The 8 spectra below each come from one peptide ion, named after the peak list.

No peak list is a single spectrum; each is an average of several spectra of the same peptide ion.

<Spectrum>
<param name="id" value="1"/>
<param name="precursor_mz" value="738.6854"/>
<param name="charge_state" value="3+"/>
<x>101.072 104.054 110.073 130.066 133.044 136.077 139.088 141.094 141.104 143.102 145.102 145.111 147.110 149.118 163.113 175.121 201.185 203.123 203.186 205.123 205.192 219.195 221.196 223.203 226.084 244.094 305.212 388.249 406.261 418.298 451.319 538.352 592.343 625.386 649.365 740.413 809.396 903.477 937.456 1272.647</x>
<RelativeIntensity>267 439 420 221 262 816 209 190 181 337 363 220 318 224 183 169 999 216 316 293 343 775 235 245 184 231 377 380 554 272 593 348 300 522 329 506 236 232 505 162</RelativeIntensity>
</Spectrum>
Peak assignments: 451.319: y1, 538.352: y2, 625.386: y3, 740.413: y4, 903.477: y5, 406.261: b1, 592.343: b2, 649.365: b3, 809.396: b4, 937.456: b5, 101.072: Q immonium, 104.054: M immonium, 133.044: C(cam) immonium, 136.077: Y immonium, 305.212: cleaved tag
Ranked matches: {"[iTRAQ8plex]-TWGC[Carbamidomethyl]QMNEYDSSK[iTRAQ8plex]": 0.99}
Molecular formula: C80[13C]14H144N24[15N]2O31S2
Share of listed intensity explained: 45%
Bond coverage: 10 of 12
Organism: Escherichia coli
Stretches of unproven order: M6-E8

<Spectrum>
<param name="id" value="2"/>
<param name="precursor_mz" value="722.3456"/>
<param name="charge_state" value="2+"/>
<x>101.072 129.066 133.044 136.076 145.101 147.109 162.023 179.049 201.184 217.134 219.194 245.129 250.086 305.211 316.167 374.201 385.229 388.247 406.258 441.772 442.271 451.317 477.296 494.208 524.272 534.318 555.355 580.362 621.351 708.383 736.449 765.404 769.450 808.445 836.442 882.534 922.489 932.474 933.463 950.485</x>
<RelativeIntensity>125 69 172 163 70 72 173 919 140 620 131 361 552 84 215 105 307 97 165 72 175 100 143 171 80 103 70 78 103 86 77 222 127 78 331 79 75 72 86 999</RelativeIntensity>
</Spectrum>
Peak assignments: 179.049: y1, 250.086: y2, 494.208: y4, 406.258: b1, 477.296: b2, 534.318: b3, 621.351: b4, 708.383: b5, 765.404: b6, 836.442: b7, 950.485: b8, 932.474: b8-H2O, 933.463: b8-NH3, 808.445: a7, 922.489: a8, 101.072: internal AG-CO, 129.066: internal AG, 217.134: internal PF-CO, 245.129: internal PF, 316.167: internal PFA, 133.044: C(cam) immonium, 305.211: cleaved tag
Ranked matches: {"[iTRAQ8plex]-TAGSSGANPFAC[Carbamidomethyl]": 0.99}
Molecular formula: C53[13C]7H94N17[15N]O21S
Share of listed intensity explained: 73%
Bond coverage: 10 of 11
Organism: Escherichia coli
Stretches of unproven order: P9-F10

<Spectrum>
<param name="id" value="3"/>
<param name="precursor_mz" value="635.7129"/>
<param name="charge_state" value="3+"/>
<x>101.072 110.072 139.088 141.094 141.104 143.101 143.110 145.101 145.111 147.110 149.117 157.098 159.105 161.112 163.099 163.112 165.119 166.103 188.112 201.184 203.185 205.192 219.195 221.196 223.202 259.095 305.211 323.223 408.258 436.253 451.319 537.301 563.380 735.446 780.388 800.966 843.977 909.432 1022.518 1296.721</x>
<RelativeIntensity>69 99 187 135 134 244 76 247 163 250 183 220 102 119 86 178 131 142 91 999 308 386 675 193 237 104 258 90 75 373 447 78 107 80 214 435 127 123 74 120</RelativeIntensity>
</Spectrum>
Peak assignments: 451.319: y1, 563.380: y4^2, 735.446: y7^2, 436.253: b1, 537.301: b2, 780.388: b4, 909.432: b5, 1022.518: b6, 408.258: a1, 101.072: Q immonium, 305.211: cleaved tag
Ranked matches: {"[iTRAQ8plex]-MTQDELK[iTRAQ8plex]K[iTRAQ8plex]": 0.99}
Molecular formula: C62[13C]21H145N20[15N]3O24S
Share of listed intensity explained: 23%
Bond coverage: 6 of 7
Organism: Escherichia coli
Stretches of unproven order: Q3-D4

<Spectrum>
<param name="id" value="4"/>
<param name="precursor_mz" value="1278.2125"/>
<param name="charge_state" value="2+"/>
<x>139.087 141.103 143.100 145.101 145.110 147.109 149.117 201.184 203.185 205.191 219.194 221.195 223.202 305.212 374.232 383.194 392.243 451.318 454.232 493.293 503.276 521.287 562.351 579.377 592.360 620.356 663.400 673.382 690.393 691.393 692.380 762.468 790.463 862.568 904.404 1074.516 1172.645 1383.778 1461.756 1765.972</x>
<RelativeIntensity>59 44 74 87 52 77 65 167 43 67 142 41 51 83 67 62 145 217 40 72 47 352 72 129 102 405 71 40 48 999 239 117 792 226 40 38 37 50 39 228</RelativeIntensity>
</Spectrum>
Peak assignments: 451.318: y1, 579.377: y2, 862.568: y5, 1383.778: y10, 1765.972: y14, 392.243: b1, 521.287: b2, 620.356: b3, 691.393: b4, 790.463: b5, 1172.645: b9, 562.351: y2-NH3, 503.276: b2-H2O, 673.382: b4-H2O, 493.293: a2, 592.360: a3, 663.400: a4, 762.468: a5, 383.194: internal PGID, 454.232: internal PGIDA, 305.212: cleaved tag
Ranked matches: {"[iTRAQ8plex]-SEVAVPGIDASTFDGIIQK[iTRAQ8plex]": 0.99}
Molecular formula: C100[13C]14H187N27[15N]2O36
Share of listed intensity explained: 75%
Bond coverage: 9 of 18
Organism: Escherichia coli
Stretches of unproven order: P6-D9, A10-D14, G15-I17

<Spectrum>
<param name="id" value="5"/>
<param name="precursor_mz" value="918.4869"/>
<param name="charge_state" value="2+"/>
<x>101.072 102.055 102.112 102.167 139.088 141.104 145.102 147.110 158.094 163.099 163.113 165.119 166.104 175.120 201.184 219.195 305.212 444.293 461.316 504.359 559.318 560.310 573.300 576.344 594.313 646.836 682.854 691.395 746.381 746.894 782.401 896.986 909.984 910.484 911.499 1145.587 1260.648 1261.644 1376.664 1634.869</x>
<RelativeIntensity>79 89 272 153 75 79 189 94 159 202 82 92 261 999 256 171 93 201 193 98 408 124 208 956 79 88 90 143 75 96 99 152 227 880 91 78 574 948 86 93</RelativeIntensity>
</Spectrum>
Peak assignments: 175.120: y1, 691.395: y6, 1260.648: y11, 461.316: b1, 576.344: b2, 1145.587: b7, 573.300: b7^2, 646.836: b8^2, 746.381: b10^2, 158.094: y1-NH3, 559.318: b2-NH3, 909.984: precursor-NH3^2, 101.072: Q immonium, 102.055: E immonium, 305.212: cleaved tag, 746.894: b10^2 isotope
Ranked matches: {"[iTRAQ8plex]-RDPNQTEFAQAVR": 0.99}
Molecular formula: C71[13C]7H126N25[15N]O25
Share of listed intensity explained: 48%
Bond coverage: 6 of 12
Organism: Escherichia coli
Stretches of unproven order: P3-E7, A9-Q10, A11-V12

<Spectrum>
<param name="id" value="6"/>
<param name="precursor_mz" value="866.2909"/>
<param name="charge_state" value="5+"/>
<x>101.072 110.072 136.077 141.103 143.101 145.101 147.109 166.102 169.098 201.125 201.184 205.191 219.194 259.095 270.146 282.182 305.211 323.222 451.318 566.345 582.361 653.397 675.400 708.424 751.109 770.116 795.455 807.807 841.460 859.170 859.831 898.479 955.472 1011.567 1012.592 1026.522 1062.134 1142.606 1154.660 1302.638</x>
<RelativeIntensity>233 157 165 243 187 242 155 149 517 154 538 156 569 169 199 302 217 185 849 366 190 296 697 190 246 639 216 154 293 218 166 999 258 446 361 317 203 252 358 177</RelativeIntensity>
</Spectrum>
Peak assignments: 451.318: y1, 566.345: y2, 795.455: y4, 955.472: y5, 1026.522: y6, 1012.592: b10^2, 675.400: b10^3, 1062.134: b11^2, 708.424: b11^3, 751.109: b12^3, 1154.660: b13^2, 770.116: b13^3, 807.807: b14^3, 270.146: internal TPA, 282.182: internal PAI, 101.072: Q immonium, 305.211: cleaved tag
Ranked matches: {"[iTRAQ8plex]-K[iTRAQ8plex]DK[iTRAQ8plex]PEDAVLDVQGIATVTPAIVQAC[Carbamidomethyl]TQDK[iTRAQ8plex]": 0.90}
Molecular formula: C161[13C]28H320N48[15N]4O59S
Share of listed intensity explained: 47%
Bond coverage: 10 of 28
Organism: Escherichia coli
Stretches of unproven order: K1-D10, A15-Q23, T26-Q27

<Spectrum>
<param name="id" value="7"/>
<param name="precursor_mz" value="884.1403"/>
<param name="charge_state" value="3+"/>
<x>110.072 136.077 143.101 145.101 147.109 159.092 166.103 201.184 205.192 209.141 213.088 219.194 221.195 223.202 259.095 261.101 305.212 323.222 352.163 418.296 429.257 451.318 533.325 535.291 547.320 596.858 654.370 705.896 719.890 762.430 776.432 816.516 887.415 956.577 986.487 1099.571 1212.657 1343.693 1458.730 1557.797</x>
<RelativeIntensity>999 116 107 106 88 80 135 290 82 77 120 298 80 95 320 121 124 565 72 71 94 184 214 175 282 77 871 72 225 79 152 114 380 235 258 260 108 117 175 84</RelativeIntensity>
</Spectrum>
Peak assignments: 887.415: y7, 986.487: y8, 1099.571: y9, 1212.657: y10, 1343.693: y11, 1458.730: y12, 1557.797: y13, 956.577: b6, 547.320: b7^2, 596.858: b8^2, 654.370: b9^2, 719.890: b10^2, 776.432: b11^2, 259.095: y2-H2O, 352.163: internal HVD, 110.072: H immonium, 305.212: cleaved tag
Ranked matches: {"[iTRAQ8plex]-Q[Gln->pyro-Glu]LINTVHVDMLIVPLRDEEE": 0.90}
Molecular formula: C110[13C]7H192N29[15N]O37S
Share of listed intensity explained: 58%
Bond coverage: 8 of 19
Organism: Escherichia coli
Stretches of unproven order: Q1-V6, P14-E20

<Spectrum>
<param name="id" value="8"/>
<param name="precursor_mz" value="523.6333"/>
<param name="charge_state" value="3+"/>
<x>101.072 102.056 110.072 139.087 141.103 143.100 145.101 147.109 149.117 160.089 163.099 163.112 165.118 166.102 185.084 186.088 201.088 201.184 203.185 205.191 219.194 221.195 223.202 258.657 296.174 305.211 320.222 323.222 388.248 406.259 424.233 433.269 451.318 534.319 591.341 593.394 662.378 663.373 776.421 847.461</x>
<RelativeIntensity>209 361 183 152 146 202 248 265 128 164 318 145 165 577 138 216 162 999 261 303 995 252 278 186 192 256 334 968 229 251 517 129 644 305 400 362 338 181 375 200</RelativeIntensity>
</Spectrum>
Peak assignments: 451.318: y1, 593.394: y3, 406.259: b1, 534.319: b2, 591.341: b3, 662.378: b4, 776.421: b5, 847.461: b6, 101.072: Q immonium, 102.056: E immonium, 305.211: cleaved tag, 663.373: b4 isotope
Ranked matches: {"[iTRAQ8plex]-TQGANAEAAK[iTRAQ8plex]": 0.99}
Molecular formula: C52[13C]14H113N19[15N]2O22
Share of listed intensity explained: 30%
Bond coverage: 8 of 9
Organism: Escherichia coli
Stretches of unproven order: none

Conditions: Sample origin: Escherichia coli. Fragmented using HCD.